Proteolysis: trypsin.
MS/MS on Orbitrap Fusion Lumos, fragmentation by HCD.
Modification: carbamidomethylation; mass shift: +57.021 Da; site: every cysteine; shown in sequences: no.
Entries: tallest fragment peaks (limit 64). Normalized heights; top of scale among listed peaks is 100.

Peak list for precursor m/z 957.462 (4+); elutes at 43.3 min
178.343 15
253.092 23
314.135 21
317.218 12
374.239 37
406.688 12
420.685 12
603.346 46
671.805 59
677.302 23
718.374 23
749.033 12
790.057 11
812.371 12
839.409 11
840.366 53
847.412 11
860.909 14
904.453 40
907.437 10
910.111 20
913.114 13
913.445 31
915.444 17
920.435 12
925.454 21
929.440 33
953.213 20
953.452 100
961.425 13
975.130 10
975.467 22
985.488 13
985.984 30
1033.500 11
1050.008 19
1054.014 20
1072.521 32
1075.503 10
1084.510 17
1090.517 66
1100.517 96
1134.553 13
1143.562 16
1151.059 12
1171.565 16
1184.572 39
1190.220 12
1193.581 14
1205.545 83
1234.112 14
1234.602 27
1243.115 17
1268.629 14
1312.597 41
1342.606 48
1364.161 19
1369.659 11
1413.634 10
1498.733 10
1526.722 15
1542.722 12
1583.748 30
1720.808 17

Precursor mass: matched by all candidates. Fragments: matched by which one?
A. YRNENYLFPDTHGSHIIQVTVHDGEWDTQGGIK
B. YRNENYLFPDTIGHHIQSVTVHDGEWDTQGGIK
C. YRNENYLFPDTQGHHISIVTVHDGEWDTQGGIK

Result: B, YRNENYLFPDTIGHHIQSVTVHDGEWDTQGGIK.

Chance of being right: 99%
Peak labels: 253.092 (internal HD) | 314.135 (internal PDT) | 317.218 (y3) | 374.239 (y4) | 420.685 (b6²⁺) | 603.346 (y6) | 671.805 (y12²⁺) | 677.302 (b5) | 718.374 (y7) | 812.371 (a6) | 840.366 (b6) | 860.909 (b14²⁺) | 904.453 (y8) | 913.114 (b23³⁺) | 913.445 (b23³⁺ iso1) | 920.435 (b15-H2O²⁺) | 925.454 (a7) | 929.440 (b15²⁺) | 953.213 (p-NH3⁴⁺) | 953.452 (b7) | 975.130 (b25³⁺) | 975.467 (b25³⁺ iso1) | 985.488 (y18²⁺) | 985.984 (b16²⁺) | 1033.500 (y9) | 1050.008 (b17²⁺) | 1054.014 (y19²⁺) | 1072.521 (a8) | 1075.503 (b27³⁺) | 1084.510 (b18-H2O²⁺) | 1090.517 (y10) | 1100.517 (b8) | 1134.553 (b19-NH3²⁺) | 1151.059 (y21²⁺) | 1184.572 (b20-H2O²⁺) | 1193.581 (b20²⁺) | 1205.545 (y11) | 1234.112 (b21-H2O²⁺) | 1234.602 (b21-NH3²⁺) | 1243.115 (b21²⁺) | 1312.597 (b10) | 1342.606 (y12) | 1364.161 (y25²⁺) | 1413.634 (b11) | 1498.733 (a12) | 1526.722 (b12) | 1542.722 (y14) | 1583.748 (b13) | 1720.808 (b14)